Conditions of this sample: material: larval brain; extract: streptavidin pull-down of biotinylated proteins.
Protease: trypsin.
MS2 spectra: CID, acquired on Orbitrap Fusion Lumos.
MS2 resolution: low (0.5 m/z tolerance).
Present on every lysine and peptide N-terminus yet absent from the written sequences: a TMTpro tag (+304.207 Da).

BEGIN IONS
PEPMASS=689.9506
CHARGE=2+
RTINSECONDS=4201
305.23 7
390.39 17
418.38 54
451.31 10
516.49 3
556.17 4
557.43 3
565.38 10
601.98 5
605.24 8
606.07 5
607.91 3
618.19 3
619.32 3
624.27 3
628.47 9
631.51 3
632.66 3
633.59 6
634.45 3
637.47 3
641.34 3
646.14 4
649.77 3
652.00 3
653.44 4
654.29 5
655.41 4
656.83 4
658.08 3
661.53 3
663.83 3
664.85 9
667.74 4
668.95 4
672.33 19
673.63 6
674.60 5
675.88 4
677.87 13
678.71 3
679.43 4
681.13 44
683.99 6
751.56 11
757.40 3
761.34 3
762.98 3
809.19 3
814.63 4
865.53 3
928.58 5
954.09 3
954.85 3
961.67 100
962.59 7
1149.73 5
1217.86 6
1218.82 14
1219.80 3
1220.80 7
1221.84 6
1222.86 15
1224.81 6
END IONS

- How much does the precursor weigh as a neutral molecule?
  1377.887 Da, from (m/z − 1.00728) × 2.

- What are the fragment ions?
  451.31 = y1 +K | 565.38 = y2 +N | 751.56 = y4 +SV | 961.67 = y6 +PL | 418.38 = b1 +L | 628.47 = b3 +PL | 814.63 = b5 +SV | 928.58 = b6 +N | 390.39 = a1 | 681.13 = prec-H2O²⁺ | 962.59 = y6 13C

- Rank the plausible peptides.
  LPLSVNK 90%

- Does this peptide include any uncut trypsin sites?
  None were missed.